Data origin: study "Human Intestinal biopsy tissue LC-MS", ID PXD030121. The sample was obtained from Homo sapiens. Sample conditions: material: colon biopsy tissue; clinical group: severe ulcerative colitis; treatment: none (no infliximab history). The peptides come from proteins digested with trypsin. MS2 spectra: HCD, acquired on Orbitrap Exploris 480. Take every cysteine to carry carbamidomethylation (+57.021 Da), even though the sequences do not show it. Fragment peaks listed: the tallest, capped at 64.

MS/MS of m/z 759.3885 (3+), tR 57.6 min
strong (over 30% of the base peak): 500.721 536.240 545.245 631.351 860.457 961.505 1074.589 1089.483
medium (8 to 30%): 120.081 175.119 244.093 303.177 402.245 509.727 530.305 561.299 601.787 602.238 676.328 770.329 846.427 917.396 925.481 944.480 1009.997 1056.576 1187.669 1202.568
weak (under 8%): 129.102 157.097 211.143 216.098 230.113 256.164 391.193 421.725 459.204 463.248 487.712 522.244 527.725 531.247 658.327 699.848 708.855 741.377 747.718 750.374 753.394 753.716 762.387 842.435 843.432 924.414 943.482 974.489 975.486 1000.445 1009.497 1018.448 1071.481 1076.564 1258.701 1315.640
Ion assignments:
175.12 y1
303.18 y2
402.25 y3
530.31 y4
631.35 y5
860.46 y7
961.51 y8
1074.59 y9
1187.67 y10
1258.70 y11
244.09 b2
602.24 b5
770.33 b7
917.40 b8
459.20 b8^2
1018.45 b9
509.73 b9^2
1089.48 b10
545.25 b10^2
1202.57 b11
601.79 b11^2
1315.64 b12
658.33 b12^2
708.86 b13^2
843.43 y7-NH3
421.73 y7-H2O^2
944.48 y8-NH3
1056.58 y9-H2O
1000.45 b9-H2O
500.72 b9-H2O^2
1071.48 b10-H2O
536.24 b10-H2O^2
699.85 b13-H2O^2
750.37 b14-H2O^2
216.10 a2
753.72 p-NH3^3
230.11 internal TQ
120.08 immonium F
Peptide candidates:
1. NEDKDPAFTALLTTQTQVQR [confident, 99%]
PTMs: none | Share of listed intensity explained: 82% | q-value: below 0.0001 | Protein match: Cysteine-rich secretory protein 3 (CRISP3, P54108) | Protein positions: 21-40 | Protein's organism: Homo sapiens | Order not fixed by the main ion series: N1-E2, D3-D5, P6-A7, T14-Q15